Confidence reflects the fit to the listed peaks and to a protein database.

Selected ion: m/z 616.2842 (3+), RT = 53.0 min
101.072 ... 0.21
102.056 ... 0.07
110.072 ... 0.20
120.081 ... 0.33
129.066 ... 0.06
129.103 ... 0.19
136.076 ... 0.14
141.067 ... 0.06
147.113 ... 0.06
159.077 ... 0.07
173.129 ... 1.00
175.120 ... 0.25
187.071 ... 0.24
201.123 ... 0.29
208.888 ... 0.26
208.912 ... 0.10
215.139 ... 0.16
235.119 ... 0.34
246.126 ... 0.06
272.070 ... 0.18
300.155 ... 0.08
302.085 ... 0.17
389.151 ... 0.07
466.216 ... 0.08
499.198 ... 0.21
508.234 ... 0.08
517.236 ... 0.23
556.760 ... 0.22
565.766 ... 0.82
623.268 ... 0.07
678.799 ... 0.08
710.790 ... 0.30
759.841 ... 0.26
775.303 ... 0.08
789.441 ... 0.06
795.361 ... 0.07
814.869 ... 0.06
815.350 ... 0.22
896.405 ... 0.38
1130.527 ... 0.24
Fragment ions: imm(Q) (101.072) | imm(E) (102.056) | imm(H) (110.072) | imm(Y) (136.076) | a2 (173.129) | y1 (175.120) | b2 (201.123) | internal PH (235.119) | internal C(+57.02)ID (389.151) | y8-H2O++ (508.234) | y8++ (517.236) | y9-H2O++ (556.760) | y9++ (565.766) | y10++ (623.268) | y12++ (759.841) | y6 (795.361) | y13-H2O++ (814.869) | y13-NH3++ (815.350) | y7 (896.405) | y9 (1130.527)
Top candidate: SLQC(+57.02)IDPHTNDYVER
Chance of being right: 99%
Alternative assignments: nothing close
Chemical formula: C77H119N23O28S; Precursor mass error: -0.4 ppm; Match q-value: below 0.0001; Precursor neutral mass: 1845.831 Da; Order taken from the database: S1-L2, C4-I5, N10-E14

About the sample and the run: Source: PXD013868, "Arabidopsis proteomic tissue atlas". Biological source: Arabidopsis thaliana. Sample details: strain: Columbia-0; genotype: wild type. Digestion was done with trypsin. These are HCD spectra acquired on Q Exactive HF.